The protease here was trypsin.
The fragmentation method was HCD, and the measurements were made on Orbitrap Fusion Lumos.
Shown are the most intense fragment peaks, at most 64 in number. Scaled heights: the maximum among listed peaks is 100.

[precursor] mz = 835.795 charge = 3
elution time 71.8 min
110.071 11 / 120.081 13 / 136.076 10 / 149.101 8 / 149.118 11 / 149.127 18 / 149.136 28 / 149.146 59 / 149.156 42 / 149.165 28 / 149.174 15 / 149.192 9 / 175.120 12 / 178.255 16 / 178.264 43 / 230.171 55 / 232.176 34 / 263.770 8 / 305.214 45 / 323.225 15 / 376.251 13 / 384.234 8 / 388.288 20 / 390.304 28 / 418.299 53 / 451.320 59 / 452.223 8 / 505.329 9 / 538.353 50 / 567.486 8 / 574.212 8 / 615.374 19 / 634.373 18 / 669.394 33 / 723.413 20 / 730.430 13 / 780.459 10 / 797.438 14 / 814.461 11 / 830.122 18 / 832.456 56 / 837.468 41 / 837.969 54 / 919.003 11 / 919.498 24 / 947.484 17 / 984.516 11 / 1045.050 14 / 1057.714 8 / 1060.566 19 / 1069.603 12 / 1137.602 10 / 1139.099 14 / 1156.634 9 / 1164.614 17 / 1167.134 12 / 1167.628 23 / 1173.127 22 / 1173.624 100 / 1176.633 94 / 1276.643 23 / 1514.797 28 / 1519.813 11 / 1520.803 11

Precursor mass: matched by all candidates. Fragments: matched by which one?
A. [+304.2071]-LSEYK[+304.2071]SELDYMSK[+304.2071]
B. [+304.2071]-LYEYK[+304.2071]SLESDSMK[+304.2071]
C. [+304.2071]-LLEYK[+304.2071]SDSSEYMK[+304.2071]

[+304.2071]-LSEYK[+304.2071]SELDYMSK[+304.2071] (A).

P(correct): 99%
Peak identities: immonium Y at 136.076, whole tag at 305.214, a1+ at 390.304, b1+ at 418.299, y1+ at 451.320, b2+ at 505.329, y2+ at 538.353, b5++ at 615.374, b3+ at 634.373, y3+ at 669.394, b7++ at 723.413, b4+ at 797.438, precursor-NH3+++ at 830.122, y4+ at 832.456, b9++ at 837.468, b9++ 13C at 837.969, b10++ at 919.003, y5+ at 947.484, b11++ at 984.516, y6+ at 1060.566, y8+ at 1276.643